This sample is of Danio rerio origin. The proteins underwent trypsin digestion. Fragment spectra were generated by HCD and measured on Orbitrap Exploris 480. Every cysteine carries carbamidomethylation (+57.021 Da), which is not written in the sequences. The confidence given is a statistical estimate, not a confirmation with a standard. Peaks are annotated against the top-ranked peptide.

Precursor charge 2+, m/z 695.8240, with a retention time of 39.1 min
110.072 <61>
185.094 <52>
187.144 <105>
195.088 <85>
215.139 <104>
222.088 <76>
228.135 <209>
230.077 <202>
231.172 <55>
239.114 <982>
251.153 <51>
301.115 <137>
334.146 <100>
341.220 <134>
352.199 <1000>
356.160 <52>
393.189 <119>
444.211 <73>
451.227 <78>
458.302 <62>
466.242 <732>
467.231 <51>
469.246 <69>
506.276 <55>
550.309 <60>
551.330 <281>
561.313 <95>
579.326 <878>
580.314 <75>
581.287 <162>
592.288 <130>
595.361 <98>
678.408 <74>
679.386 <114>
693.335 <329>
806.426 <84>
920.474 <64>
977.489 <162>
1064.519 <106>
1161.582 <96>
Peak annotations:
mz,ion
592.288,y5+
693.335,y6+
806.426,y7+
920.474,y8+
977.489,y9+
1064.519,y10+
1161.582,y11+
581.287,y11++
230.077,b2+
Putative peptide: DNPSGNITGTVCR [confident, 99%]
Mods: only the fixed ones | Theoretical neutral mass: 1389.6307 Da | Precursor mass error: +2.0 ppm | Bonds covered: 7 of 12 | From protein: Uricase (uox, Q6DG85) | Location: 280-292 | Order taken from the database: D1-N2, G9-R13